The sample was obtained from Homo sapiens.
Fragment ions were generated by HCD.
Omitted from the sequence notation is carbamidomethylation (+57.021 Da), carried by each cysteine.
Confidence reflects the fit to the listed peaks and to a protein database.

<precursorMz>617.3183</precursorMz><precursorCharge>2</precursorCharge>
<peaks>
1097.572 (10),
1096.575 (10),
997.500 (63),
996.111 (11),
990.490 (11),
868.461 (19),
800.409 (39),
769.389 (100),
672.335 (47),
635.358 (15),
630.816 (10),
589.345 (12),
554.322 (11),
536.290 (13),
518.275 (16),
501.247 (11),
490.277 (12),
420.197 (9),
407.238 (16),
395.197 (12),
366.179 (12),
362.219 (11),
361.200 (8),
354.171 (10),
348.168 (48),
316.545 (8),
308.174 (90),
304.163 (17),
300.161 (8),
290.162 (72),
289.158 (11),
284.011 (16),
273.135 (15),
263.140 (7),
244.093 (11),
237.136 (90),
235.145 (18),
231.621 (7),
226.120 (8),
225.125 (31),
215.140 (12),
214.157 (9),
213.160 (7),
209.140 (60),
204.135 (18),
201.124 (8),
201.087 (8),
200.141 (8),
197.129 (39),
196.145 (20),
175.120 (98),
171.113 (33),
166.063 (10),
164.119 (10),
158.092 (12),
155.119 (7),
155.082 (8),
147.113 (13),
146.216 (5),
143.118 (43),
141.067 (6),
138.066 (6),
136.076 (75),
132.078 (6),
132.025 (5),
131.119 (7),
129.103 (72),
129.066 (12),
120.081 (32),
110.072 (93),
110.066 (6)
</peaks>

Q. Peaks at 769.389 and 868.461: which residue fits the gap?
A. The step is 99.072; valine (V) has residue mass 99.068 and matches it.

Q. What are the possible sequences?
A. HVEVPPAEAER, very high

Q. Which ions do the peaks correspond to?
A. y(1) = 175.12, y(2) = 304.16, y(6) = 672.34, y(7) = 769.39, y(8) = 868.46, y(9) = 997.50, y(10) = 1096.58, b(2) = 237.14, b(3) = 366.18, y(1)-NH3 = 158.09, b(3)-H2O = 348.17, a(2) = 209.14, int. PPAE = 395.20, immonium H = 110.07, y(10) 13C = 1097.57

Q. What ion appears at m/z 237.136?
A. m/z 237.136 is identified as b(2), representing the first 2 residues (HV), charge 1+.